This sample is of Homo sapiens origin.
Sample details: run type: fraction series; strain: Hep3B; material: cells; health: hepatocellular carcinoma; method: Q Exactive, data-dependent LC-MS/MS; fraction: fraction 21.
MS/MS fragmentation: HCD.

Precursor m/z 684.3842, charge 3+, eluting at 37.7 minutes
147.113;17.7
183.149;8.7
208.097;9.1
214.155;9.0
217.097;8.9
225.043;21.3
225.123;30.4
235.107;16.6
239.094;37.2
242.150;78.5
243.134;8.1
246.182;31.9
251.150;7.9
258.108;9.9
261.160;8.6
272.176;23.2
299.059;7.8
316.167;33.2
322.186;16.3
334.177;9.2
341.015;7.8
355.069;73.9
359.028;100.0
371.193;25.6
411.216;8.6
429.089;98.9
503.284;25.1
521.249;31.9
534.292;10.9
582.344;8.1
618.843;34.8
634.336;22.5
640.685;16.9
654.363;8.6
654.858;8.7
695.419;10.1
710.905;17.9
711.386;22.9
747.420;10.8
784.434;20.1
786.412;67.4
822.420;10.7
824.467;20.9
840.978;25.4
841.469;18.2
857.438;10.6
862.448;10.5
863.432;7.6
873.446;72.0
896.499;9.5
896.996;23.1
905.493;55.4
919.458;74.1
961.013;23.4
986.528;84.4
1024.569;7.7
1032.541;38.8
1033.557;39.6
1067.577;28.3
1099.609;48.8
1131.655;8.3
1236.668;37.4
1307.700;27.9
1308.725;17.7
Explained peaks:
147.113 y1 +K
246.182 y2 +V
503.284 y5 +GAE
786.412 y7 +PW
873.446 y8 +S
986.528 y9 +L
1099.609 y10 +I
1236.668 y11 +H
618.843 y11++
1307.700 y12 +A
654.363 y12++
710.905 y13++ +L
784.434 y14++ +F
840.978 y15++ +L
905.493 y16++ +E
242.150 b2 +LQ
371.193 b3 +E
896.499 y16-H2O++
896.996 y16-NH3++
961.013 y17-NH3++
225.123 b2-NH3
214.155 a2
243.134 internal EL
251.150 internal HI
258.108 internal QE
261.160 internal LF
322.186 internal LAH
ID: LQELFLAHILSPWGAEVK (secure)
Modifications: none
Precursor mass error: +2.7 ppm
Source protein: Poly [ADP-ribose] polymerase 1 (PARP1, P09874)
Protein's organism: Homo sapiens
Precursor neutral mass: 2050.131 Da